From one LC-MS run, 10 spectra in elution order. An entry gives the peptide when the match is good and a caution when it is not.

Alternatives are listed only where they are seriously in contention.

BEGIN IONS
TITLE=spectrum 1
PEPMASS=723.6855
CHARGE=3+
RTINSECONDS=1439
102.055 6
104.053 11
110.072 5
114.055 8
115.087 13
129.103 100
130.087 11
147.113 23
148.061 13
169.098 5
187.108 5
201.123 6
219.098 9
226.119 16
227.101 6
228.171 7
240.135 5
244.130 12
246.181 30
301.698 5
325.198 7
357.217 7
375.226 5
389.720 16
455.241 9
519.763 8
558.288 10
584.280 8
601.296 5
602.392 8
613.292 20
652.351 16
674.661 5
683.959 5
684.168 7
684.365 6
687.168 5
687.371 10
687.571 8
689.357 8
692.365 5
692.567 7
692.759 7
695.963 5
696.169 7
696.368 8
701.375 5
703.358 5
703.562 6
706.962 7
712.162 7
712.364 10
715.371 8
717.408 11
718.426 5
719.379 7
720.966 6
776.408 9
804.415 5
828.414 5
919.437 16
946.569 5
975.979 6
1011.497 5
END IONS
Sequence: RKVQHEMEEAQERADIAE, 90%
Intensity explained: 19%; Measured neutral mass: 2168.035 Da; Order not fixed by the main ion series: R1-H5, A10-D15
Fragment annotation:
148.061 → y1
219.098 → y2
325.198 → b5++
389.720 → b6++
455.241 → b7++
519.763 → b8++
584.280 → b9++
919.437 → b15++
975.979 → b16++
1011.497 → b17++
102.055 → E immonium
104.053 → M immonium
110.072 → H immonium

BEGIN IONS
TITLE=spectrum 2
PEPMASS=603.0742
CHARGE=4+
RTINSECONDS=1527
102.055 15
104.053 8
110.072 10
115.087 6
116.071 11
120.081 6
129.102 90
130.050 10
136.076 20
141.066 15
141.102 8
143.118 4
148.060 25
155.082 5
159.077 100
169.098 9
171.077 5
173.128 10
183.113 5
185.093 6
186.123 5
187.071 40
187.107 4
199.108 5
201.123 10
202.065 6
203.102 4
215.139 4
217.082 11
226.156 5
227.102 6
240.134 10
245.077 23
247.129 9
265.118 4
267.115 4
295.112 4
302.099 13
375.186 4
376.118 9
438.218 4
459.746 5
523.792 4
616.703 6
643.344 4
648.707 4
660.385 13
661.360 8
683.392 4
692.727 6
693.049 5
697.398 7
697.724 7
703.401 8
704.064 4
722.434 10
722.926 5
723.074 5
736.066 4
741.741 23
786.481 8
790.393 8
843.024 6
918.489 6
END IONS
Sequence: DADEMYLKGKLVKKEGGKATVE, 99%
Intensity explained: 60%; Measured neutral mass: 2408.268 Da; Order not fixed by the main ion series: D1-A2, G9-V12, G16-T20
Fragment annotation:
148.060 → y1
247.129 → y2
661.360 → y7
790.393 → y8
918.489 → y9
459.746 → y9++
523.792 → y10++
722.434 → y14++
786.481 → y15++
843.024 → y16++
616.703 → y17+++
660.385 → y18+++
703.401 → y19+++
741.741 → y20+++
187.071 → b2
302.099 → b3
130.050 → y1-H2O
643.344 → y7-H2O
159.077 → a2
173.128 → int(TV-CO)
183.113 → int(TV-H2O)
186.123 → int(KG)
201.123 → int(TV)
217.082 → int(DE-CO)
245.077 → int(DE)
267.115 → int(MY-CO)
295.112 → int(MY)
376.118 → int(DEM)
102.055 → E immonium
104.053 → M immonium
136.076 → Y immonium

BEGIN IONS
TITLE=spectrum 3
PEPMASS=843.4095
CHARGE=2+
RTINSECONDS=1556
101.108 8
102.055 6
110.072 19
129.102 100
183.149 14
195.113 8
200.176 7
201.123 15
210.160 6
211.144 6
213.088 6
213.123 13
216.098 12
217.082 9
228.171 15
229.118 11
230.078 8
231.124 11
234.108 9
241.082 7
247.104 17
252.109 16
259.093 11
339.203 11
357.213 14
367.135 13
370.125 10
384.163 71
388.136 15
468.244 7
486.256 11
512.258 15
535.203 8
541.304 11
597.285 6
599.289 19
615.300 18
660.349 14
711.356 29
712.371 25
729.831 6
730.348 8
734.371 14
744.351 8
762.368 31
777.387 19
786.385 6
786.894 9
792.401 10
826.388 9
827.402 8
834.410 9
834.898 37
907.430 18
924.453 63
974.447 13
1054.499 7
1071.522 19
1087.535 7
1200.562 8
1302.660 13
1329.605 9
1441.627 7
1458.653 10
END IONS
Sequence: KVEEEFPDLSKHNN, 99%
Intensity explained: 75%; Measured neutral mass: 1684.804 Da; Order not fixed by the main ion series: K1-V2
Fragment annotation:
247.104 → y2
384.163 → y3
512.258 → y4
599.289 → y5
712.371 → y6
827.402 → y7
924.453 → y8
1071.522 → y9
1200.562 → y10
1329.605 → y11
1458.653 → y12
729.831 → y12++
228.171 → b2
357.213 → b3
486.256 → b4
615.300 → b5
762.368 → b6
974.447 → b8
1087.535 → b9
1302.660 → b11
777.387 → b13++
230.078 → y2-NH3
367.135 → y3-NH3
907.430 → y8-NH3
1054.499 → y9-NH3
1441.627 → y12-NH3
210.160 → b2-H2O
211.144 → b2-NH3
339.203 → b3-H2O
468.244 → b4-H2O
597.285 → b5-H2O
744.351 → b6-H2O
711.356 → b12-H2O++
101.108 → a1
200.176 → a2
734.371 → a6
834.410 → p-H2O++
834.898 → p-NH3++
201.123 → int(LS)
213.088 → int(PD)
229.118 → int(VE)
241.082 → int(EE-H2O)
252.109 → int(HN)
259.093 → int(EE)
370.125 → int(EEE-H2O)
388.136 → int(EEE)
535.203 → int(EEEF)
102.055 → E immonium
110.072 → H immonium

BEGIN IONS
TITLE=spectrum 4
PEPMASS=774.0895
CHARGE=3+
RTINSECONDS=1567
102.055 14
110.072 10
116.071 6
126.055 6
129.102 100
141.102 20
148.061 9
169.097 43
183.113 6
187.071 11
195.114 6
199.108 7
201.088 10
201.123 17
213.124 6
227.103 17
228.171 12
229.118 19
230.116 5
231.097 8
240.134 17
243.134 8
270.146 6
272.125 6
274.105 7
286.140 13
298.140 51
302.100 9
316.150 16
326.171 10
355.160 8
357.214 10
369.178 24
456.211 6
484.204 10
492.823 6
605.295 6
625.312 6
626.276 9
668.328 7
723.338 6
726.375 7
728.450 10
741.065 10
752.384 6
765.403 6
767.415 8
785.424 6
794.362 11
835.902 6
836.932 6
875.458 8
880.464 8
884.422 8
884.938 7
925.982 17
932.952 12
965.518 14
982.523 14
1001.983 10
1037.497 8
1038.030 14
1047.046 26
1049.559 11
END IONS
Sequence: VKELTYQTEEDKKNVVRLQ, 90%
Intensity explained: 19%; Measured neutral mass: 2319.247 Da; Order not fixed by the main ion series: Y6-D11, N14-Q19
Fragment annotation:
728.450 → y6
492.823 → y8++
875.458 → y14++
925.982 → y15++
982.523 → y16++
1047.046 → y17++
741.065 → y18+++
228.171 → b2
357.214 → b3
243.134 → y2-NH3
785.424 → y13-NH3++
1038.030 → y17-H2O++
102.055 → E immonium

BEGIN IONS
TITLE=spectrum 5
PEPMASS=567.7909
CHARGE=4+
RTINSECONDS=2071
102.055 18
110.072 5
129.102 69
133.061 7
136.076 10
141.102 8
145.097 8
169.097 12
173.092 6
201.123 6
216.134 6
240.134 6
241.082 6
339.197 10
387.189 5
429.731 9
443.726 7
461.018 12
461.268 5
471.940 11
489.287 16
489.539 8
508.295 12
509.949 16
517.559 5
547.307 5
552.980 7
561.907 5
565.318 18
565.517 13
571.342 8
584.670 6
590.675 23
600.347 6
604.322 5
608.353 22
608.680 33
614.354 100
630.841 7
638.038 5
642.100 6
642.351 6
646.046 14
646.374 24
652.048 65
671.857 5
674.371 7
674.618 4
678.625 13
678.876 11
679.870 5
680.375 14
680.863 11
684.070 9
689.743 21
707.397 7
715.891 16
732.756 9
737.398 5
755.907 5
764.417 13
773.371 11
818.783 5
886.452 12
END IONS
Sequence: SKYETDAIQRTEELEEAKK, 60%
Measured neutral mass: 2267.134 Da
Fragment annotation:
604.322 → y5
680.863 → y11++
737.398 → y12++
216.134 → b2
129.102 → y1-H2O
671.857 → y11-H2O++
764.417 → y13-NH3++
102.055 → E immonium
136.076 → Y immonium

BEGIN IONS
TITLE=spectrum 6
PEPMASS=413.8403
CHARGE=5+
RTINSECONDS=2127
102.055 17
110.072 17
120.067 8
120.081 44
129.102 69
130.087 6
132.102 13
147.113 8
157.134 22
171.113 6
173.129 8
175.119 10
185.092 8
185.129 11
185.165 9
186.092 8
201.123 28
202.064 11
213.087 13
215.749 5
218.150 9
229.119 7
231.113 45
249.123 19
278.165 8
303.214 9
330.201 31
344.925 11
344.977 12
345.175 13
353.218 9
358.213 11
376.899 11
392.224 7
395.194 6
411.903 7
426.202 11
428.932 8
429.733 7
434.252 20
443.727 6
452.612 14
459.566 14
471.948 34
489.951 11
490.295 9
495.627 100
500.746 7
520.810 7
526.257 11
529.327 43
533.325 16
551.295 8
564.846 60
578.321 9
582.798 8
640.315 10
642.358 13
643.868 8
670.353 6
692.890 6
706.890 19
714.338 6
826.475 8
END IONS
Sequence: KGEVKVEGDKLVIDGHKIT, 90%
Intensity explained: 7%; Measured neutral mass: 2064.165 Da; Order not fixed by the main ion series: K1-V4, K5-V12, G15-I18
Fragment annotation:
120.067 → y1
278.165 → y5++
670.353 → y6
392.224 → y7++
826.475 → y15++
102.055 → y1-H2O
110.072 → H immonium

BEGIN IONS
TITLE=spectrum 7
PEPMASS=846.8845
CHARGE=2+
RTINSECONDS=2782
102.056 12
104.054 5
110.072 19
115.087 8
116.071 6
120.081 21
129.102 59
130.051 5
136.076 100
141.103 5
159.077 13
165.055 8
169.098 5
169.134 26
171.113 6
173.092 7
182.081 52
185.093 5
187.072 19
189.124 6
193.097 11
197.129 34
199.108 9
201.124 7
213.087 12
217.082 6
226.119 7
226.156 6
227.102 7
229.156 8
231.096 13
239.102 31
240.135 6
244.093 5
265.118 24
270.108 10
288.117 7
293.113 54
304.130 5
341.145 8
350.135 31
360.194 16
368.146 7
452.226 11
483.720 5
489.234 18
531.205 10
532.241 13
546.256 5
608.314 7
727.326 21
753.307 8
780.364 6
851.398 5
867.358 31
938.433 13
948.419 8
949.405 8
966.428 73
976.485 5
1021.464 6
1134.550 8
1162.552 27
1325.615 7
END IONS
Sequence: DAGDGVTHNVPVYEGY, 99%
Intensity explained: 72%; Measured neutral mass: 1691.754 Da; Order not fixed by the main ion series: D1-A2, D4-H8
Fragment annotation:
182.081 → y1
239.102 → y2
368.146 → y3
531.205 → y4
727.326 → y6
187.072 → b2
244.093 → b3
753.307 → b8
867.358 → b9
966.428 → b10
483.720 → b10++
532.241 → b11++
1162.552 → b12
1325.615 → b13
350.135 → y3-H2O
780.364 → y15-H2O++
948.419 → b10-H2O
949.405 → b10-NH3
159.077 → a2
938.433 → a10
1134.550 → a12
169.134 → int(VP-CO)
197.129 → int(VP)
201.124 → int(VT)
265.118 → int(YE-CO)
293.113 → int(YE)
360.194 → int(PVY)
452.226 → int(VTHN)
489.234 → int(PVYE)
546.256 → int(PVYEG)
102.056 → E immonium
110.072 → H immonium
136.076 → Y immonium

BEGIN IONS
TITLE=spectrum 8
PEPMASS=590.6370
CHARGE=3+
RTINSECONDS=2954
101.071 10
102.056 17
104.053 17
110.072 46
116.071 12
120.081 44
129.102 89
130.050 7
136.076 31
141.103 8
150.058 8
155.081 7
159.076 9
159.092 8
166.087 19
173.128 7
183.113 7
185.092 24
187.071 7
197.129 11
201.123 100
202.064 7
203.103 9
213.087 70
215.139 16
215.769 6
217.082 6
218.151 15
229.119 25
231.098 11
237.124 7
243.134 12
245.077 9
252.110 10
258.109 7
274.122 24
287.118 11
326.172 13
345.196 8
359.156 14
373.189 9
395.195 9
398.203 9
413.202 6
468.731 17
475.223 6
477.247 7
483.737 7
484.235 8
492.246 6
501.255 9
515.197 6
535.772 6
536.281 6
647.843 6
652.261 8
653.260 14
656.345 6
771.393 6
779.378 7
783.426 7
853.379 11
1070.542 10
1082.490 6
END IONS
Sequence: DLTEQIGETGKSIHEL, 90%
Intensity explained: 29%; Measured neutral mass: 1768.889 Da; Order not fixed by the main ion series: D1-L2, T3-E4, Q5-I6, G7-T9, G10-I13, H14-L16
Fragment annotation:
398.203 → y3
783.426 → y7
1070.542 → y10
535.772 → y10++
656.345 → y12++
771.393 → y14++
229.119 → b2
243.134 → y2-H2O
647.843 → y12-NH3++
201.123 → a2
359.156 → int(TEQ)
101.071 → Q immonium
102.056 → E immonium
110.072 → H immonium

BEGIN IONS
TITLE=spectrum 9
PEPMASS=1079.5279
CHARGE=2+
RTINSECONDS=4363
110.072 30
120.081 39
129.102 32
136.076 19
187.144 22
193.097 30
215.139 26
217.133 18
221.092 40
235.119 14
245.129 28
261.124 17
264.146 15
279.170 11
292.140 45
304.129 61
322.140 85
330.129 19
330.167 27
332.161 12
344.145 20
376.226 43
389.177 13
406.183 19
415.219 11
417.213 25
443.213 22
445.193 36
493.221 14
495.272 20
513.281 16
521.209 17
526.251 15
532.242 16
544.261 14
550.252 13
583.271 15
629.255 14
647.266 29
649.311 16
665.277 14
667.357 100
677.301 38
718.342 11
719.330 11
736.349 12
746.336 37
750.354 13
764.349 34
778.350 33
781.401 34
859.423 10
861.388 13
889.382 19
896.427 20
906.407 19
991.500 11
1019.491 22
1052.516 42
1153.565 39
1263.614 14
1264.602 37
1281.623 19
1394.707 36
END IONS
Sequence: GYTLDDVIQTGVDNPGHPFI, 99%
Intensity explained: 76%; Measured neutral mass: 2157.041 Da; Order not fixed by the main ion series: G1-Y2, L4-D5, G11-V12, P15-G16, F19-I20
Fragment annotation:
279.170 → y2
376.226 → y3
513.281 → y4
667.357 → y6
781.401 → y7
896.427 → y8
1052.516 → y10
1153.565 → y11
1281.623 → y12
1394.707 → y13
221.092 → b2
322.140 → b3
550.252 → b5
665.277 → b6
764.349 → b7
495.272 → y4-H2O
1263.614 → y12-H2O
1264.602 → y12-NH3
304.129 → b3-H2O
417.213 → b4-H2O
532.242 → b5-H2O
647.266 → b6-H2O
746.336 → b7-H2O
859.423 → b8-H2O
193.097 → a2
736.349 → a7
187.144 → int(TL-CO)
215.139 → int(TL)
217.133 → int(PF-CO)
235.119 → int(HP)
245.129 → int(PF)
292.140 → int(PGH)
330.129 → int(DDV)
330.167 → int(TLD)
344.145 → int(LDD)
406.183 → int(NPGH)
443.213 → int(LDDV)
445.193 → int(TLDD)
110.072 → H immonium
120.081 → F immonium
136.076 → Y immonium

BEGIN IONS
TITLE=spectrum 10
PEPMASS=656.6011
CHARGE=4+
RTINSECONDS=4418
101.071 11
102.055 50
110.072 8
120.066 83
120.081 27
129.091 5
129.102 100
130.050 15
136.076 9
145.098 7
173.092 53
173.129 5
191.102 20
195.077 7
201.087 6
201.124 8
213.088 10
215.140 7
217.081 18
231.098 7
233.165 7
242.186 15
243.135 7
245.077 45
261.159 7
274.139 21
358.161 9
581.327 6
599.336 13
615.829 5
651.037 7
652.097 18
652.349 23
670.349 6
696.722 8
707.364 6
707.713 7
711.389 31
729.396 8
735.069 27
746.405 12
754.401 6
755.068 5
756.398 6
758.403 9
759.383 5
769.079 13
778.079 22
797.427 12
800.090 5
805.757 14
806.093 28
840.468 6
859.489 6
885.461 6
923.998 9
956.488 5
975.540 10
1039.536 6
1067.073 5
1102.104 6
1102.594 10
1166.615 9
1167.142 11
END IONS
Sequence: DELKLFLQNFKAGARALTDAETAT, 90%
Intensity explained: 60%; Measured neutral mass: 2622.375 Da; Order not fixed by the main ion series: D1-E2, K4-L5, Q8-D19
Fragment annotation:
120.066 → y1
191.102 → y2
245.077 → b2
358.161 → b3
599.336 → b5
746.405 → b6
859.489 → b7
711.389 → b19+++
1102.104 → b20++
735.069 → b20+++
1166.615 → b21++
778.079 → b21+++
102.055 → y1-H2O
173.092 → y2-H2O
274.139 → y3-H2O
581.327 → b5-H2O
615.829 → b10-H2O++
217.081 → a2
652.097 → p-H2O++++
652.349 → p-NH3++++
201.087 → int(AE)
213.088 → int(ET-H2O)
215.140 → int(LT)
231.098 → int(ET)
233.165 → int(LF-CO)
242.186 → int(LK)
243.135 → int(EL)
261.159 → int(LF)
101.071 → Q immonium
120.081 → F immonium

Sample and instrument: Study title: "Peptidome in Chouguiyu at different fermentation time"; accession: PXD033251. Sample from Siniperca chuatsi. Fish homogenised in 0.01 M HCl, ethanol precipitation of protein, desalting, lyophilisation, Oasis HLB and MCX cleanup; Easy-nLC 1200 C18 90 min gradient, Q Exactive HF-X positive mode, m/z 350-1500, data-dependent top-20 MS/MS. Recorded for this sample: material: fermented fish (Chouguiyu); treatment: spontaneous fermentation; time: 8 days fermentation; extract: peptide extract (0.01 M HCl, ethanol deproteinised). The samples were not digested with a protease. Fragmentation type: HCD.